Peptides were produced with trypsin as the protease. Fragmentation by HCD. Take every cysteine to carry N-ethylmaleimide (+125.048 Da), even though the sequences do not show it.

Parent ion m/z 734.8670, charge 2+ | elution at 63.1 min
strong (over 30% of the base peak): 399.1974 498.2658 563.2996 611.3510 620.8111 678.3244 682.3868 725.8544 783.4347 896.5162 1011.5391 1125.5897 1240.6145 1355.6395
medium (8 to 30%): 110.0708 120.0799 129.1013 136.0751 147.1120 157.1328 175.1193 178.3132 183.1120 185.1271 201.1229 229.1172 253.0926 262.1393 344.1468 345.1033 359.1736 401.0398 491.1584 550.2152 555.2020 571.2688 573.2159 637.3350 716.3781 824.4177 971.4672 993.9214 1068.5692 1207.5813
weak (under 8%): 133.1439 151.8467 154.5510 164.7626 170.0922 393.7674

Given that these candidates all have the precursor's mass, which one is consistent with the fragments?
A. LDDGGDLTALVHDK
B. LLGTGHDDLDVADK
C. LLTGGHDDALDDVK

The peptide is LDDGGDLTALVHDK (A). Ion types: b and y; matched: 21 for A, 5 for B and 4 for C.

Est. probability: 99%
Marked peaks:
ion	m/z
y7	783.4347
y3	399.1974
y12	1240.6145
y8	896.5162
y6	682.3868
y11	1125.5897
y13^2	678.3244
y11^2	563.2996
y5	611.3510
y4	498.2658
y12^2	620.8111
y9	1011.5391
y13	1355.6395
parent-H2O^2	725.8544
b2	229.1172
y10	1068.5692
a2	201.1229
b6	573.2159
y2	262.1393
internal DDGG	345.1033
internal HD	253.0926
y1	147.1120
b3	344.1468
b6-H2O	555.2020
internal AL-CO	157.1328
imm. H	110.0708
b12	1207.5813
b10	971.4672
y1-H2O	129.1013
internal AL	185.1271